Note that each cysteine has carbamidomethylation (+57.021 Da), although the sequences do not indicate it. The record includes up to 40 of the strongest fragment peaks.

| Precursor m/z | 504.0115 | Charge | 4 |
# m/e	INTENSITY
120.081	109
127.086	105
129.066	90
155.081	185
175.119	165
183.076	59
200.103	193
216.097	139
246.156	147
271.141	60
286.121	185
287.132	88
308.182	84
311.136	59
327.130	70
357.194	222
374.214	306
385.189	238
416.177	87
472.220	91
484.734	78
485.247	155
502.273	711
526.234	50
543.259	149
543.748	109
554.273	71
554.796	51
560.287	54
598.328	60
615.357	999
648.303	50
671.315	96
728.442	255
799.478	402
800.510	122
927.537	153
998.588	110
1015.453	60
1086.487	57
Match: GPMVSAQESQAQAILQQAR
Reliability: 99%
PTMs: none
Formula: C83H141N27O29S
Mass error: +3.0 ppm
Matched intensity: 83%
Species: Rattus norvegicus
Measured neutral mass: 2012.017 Da
Order not fixed by the main ion series: G1-P2, E8-Q10
Fragment ions:
  175.119 y1
  246.156 y2
  374.214 y3
  502.273 y4
  615.357 y5
  308.182 y5++
  728.442 y6
  799.478 y7
  927.537 y8
  155.081 b2
  286.121 b3
  385.189 b4
  472.220 b5
  543.259 b6
  671.315 b7
  1015.453 b10
  1086.487 b11
  485.247 y4-NH3
  598.328 y5-NH3
  127.086 a2
  357.194 a4
  200.103 internal AQ
  216.097 internal SQ
  271.141 internal AQA
  287.132 internal SAQ
  416.177 internal SAQE

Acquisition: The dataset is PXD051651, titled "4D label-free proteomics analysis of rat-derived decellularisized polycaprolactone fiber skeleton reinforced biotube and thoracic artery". Taxon: Rattus norvegicus. Experimental condition: material: decellularized polycaprolactone fiber reinforced biotube. Digestion: trypsin. Setup: Orbitrap Fusion, HCD.